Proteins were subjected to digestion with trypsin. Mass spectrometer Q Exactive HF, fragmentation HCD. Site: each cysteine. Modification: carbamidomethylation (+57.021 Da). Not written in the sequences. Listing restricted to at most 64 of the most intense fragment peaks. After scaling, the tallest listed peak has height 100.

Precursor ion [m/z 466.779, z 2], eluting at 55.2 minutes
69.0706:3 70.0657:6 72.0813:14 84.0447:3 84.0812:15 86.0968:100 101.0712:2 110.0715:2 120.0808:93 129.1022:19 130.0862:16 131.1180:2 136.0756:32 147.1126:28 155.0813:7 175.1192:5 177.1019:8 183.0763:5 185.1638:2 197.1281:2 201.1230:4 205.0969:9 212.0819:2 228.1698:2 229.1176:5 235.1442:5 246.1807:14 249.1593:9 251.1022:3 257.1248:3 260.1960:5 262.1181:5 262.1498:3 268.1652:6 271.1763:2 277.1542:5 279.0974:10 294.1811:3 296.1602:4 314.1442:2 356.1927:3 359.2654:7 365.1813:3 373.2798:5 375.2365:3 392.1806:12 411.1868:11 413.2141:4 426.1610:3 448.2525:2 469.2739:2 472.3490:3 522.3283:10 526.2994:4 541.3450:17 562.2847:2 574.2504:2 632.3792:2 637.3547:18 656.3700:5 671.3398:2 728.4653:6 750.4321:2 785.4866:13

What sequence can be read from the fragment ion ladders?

The precursor at m/z 466.779, charge 2+, has a neutral mass of 931.543 Da.

y series, C-terminal end first, starting from the mass of water plus a proton (19.018):
y1 147.1126: +128.0948 = K
y2 260.1960: +113.0834 = L/I
y3 373.2798: +113.0838 = L/I
y4 472.3490: +99.0692 = V
y ion 728.4653: +256.1163 = possibly Q + Q
y ion 785.4866: +57.0213 = G
Delta mass, final y ion to intact peptide (MH+): 147.06 = F

b fragments, read from the N-terminus, starting with one proton (1.007):
b2 205.0969: +204.0896 = a gap, perhaps F + G
b3 262.1181: +57.0212 = G

b 262.1181 plus y 472.3490 differs from the neutral mass plus two protons by 199.09 = a gap, perhaps A + Q

These singly charged ions give only part of the sequence: FGG<gap 199.09>VLLK. L = Leu or Ile.

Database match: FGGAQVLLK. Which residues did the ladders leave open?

199.09 = AQ (calculated 199.096)
Peptide mass: 931.549 Da (calculated).

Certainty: 0.99
Interpreted peaks: 72.0813 = immonium V, 84.0447 = immonium Q-17, 84.0812 = immonium K-17, 86.0968 = immonium L/I, 101.0712 = immonium Q, 120.0808 = immonium F, 129.1022 = y(1)-18, 130.0862 = y(1)-17, 147.1126 = y(1), 177.1019 = a(2), 205.0969 = b(2), 257.1248 = internal GAQ, 260.1960 = y(2), 262.1181 = b(3), 314.1442 = internal GGAQ, 356.1927 = internal GAQV, 373.2798 = y(3), 472.3490 = y(4), 728.4653 = y(7), 785.4866 = y(8)